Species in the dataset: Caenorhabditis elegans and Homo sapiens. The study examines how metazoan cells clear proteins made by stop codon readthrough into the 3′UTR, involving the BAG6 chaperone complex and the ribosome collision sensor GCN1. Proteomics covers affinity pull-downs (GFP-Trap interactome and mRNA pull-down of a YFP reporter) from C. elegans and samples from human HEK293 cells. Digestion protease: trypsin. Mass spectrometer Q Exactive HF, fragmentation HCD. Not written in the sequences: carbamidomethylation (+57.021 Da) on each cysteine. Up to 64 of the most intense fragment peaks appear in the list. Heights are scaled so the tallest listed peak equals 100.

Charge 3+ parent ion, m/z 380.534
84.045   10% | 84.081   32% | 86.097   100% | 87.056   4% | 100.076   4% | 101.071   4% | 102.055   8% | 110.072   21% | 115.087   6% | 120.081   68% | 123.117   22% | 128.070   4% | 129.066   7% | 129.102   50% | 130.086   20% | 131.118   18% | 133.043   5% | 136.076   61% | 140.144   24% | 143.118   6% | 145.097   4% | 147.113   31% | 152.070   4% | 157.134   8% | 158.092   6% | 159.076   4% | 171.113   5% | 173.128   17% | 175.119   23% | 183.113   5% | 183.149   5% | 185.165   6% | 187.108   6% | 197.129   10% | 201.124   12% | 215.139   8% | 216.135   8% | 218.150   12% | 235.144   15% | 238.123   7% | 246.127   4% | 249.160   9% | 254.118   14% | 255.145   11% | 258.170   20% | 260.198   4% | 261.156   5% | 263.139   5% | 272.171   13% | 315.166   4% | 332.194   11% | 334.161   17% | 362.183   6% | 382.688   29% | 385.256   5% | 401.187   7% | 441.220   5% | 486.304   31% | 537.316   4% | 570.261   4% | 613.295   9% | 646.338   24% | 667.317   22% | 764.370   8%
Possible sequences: {"VYLPPEHER": 0.99}
Modifications: none | Elemental formula: C52H78N14O15 | Theoretical neutral mass: 1138.5771 Da | Explained intensity: 36% | Order not fixed by the main ion series: V1-Y2, H7-E8
Identified fragments: 84.045 imm. E-18, 86.097 imm. L/I, 102.055 imm. E, 110.072 imm. H, 136.076 imm. Y, 158.092 y1-17, 175.119 y1, 235.144 a2, 263.139 b2, 334.161 y5^2, 382.688 y6^2, 441.220 y3, 570.261 y4, 667.317 y5, 764.370 y6